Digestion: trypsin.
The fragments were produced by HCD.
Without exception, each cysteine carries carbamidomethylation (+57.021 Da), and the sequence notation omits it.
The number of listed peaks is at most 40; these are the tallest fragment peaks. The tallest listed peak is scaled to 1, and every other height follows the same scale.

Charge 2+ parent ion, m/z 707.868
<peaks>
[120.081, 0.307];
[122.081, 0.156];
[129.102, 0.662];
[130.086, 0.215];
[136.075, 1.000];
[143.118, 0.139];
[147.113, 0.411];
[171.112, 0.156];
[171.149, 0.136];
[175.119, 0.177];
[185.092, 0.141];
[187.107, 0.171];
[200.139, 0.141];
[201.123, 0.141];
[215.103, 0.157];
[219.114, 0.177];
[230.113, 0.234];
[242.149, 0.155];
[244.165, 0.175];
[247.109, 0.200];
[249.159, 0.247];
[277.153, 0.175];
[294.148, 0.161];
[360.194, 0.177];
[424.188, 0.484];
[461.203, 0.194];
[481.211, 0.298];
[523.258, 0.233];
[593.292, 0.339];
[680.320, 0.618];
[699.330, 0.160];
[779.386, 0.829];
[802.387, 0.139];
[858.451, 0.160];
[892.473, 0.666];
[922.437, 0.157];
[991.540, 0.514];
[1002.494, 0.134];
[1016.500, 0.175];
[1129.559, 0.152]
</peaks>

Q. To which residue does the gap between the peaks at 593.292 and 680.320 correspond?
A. The distance between the peaks is 87.028, which fits the residue mass of serine (S), 87.032.

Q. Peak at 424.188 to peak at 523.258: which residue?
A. They sit 99.070 apart, and that matches valine (V) (residue mass 99.068).

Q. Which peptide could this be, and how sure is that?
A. LYM[+15.9949]VIVSGSGGTSK
Chance of being right: 0.99

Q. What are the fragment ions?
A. y_1-H2O at 129.102, y_1-NH3 at 130.086, imm(Y) at 136.075, y_1 at 147.113, internal VS at 187.107, internal M[+15.9949]V-CO at 219.114, internal M[+15.9949]V at 247.109, a_2 at 249.159, b_2 at 277.153, b_3-CH4SO at 360.194, b_3 at 424.188, b_4 at 523.258, y_7 at 593.292, y_8 at 680.320, y_9 at 779.386, y_10 at 892.473, y_11 at 991.540

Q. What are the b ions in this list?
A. b2, b3 and b4.

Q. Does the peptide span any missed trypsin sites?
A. Zero.

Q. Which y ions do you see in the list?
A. y1, y7, y8, y9, y10 and y11.

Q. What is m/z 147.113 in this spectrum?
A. That's y_1 at m/z 147.113, in other words the last residue (K), charge 1+.